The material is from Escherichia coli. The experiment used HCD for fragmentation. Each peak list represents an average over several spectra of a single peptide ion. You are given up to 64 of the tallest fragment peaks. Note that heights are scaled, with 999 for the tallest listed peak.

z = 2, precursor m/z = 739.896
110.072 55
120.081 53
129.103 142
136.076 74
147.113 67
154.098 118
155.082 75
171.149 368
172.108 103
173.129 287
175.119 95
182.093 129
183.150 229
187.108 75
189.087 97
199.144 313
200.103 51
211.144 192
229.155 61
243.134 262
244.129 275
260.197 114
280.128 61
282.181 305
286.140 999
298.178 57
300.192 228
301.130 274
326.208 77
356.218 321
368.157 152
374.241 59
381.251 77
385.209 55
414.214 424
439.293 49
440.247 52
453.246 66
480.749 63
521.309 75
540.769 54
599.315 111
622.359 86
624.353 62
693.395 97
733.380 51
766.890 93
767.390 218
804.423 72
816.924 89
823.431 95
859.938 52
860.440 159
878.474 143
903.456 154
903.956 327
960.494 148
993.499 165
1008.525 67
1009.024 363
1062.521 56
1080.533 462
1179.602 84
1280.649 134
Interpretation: VVTVSN[Deamidated]GQATFNLK
ID confidence: 0.99
Runners-up: none
Modified residues: deamidation on N6
Elemental formula: C65H107N17O22
Matched intensity: 32%
Bond coverage: 11 of 13
Stretches of unproven order: G7-Q8
Peaks accounted for:
y1: 147.11
y2: 260.20
y3: 374.24
y4: 521.31
y5: 622.36
y6: 693.40
y8: 878.47
y9: 993.50
y10: 1080.53
y10++: 540.77
y11: 1179.60
y12: 1280.65
b2: 199.14
b3: 300.19
y1-H2O: 129.10
y7-NH3: 804.42
y10-H2O: 1062.52
b3-H2O: 282.18
b4-H2O: 381.25
a2: 171.15
Imm-F: 120.08